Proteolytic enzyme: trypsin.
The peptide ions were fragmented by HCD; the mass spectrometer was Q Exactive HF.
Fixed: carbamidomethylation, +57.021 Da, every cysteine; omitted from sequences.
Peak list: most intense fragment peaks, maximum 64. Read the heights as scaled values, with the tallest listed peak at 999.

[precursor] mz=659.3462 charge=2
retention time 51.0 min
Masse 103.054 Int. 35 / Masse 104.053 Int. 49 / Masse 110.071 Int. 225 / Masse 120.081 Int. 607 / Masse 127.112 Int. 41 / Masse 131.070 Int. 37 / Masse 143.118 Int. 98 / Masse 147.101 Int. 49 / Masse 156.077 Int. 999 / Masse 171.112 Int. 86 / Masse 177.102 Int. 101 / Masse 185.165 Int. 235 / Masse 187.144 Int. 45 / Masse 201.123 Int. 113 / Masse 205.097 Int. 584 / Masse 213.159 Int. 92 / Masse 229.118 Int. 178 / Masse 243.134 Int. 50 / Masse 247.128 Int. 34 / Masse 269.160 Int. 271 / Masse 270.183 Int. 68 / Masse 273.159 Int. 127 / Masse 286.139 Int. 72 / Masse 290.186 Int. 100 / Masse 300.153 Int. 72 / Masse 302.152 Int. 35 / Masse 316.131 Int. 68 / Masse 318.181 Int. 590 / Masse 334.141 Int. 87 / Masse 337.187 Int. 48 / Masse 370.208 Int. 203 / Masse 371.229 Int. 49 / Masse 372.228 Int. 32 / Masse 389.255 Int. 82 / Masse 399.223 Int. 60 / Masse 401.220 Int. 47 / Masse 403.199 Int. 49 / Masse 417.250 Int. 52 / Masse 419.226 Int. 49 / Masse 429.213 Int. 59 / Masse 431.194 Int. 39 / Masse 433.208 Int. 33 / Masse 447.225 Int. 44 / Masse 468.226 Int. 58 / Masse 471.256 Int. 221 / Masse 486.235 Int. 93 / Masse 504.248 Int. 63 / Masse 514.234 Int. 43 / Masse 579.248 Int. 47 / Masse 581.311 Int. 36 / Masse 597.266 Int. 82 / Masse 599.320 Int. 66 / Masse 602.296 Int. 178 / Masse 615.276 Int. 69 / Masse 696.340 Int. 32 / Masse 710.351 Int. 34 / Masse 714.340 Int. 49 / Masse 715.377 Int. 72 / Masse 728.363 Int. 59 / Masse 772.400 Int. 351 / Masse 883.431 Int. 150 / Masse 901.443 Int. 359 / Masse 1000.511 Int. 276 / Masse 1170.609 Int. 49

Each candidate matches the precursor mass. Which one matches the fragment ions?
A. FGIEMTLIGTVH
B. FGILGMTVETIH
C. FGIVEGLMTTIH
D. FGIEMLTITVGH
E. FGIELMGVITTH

Answer: C
Matched b and y ions stand at 6 for A, 7 for B, 13 for C, 6 for D and 7 for E.

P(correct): 0.99
Fragment matches:
104.053,imm(M)
110.071,imm(H)
120.081,imm(F)
143.118,int GI-CO
156.077,y1
171.112,int GI
177.102,a2
185.165,int IV-CO
201.123,int VE-CO
205.097,b2
213.159,int IV
229.118,int VE
269.160,y2
270.183,int GIV
286.139,int VEG
290.186,a3
300.153,int EGL
302.152,int GLM
316.131,int MTT-H2O
318.181,b3
334.141,int MTT
370.208,y3
389.255,a4
399.223,int GIVE
403.199,int GLMT
417.250,b4
431.194,int EGLM
447.225,int LMTT
471.256,y4
602.296,y5
715.377,y6
772.400,y7
883.431,y8-H2O
901.443,y8
1000.511,y9
1170.609,y11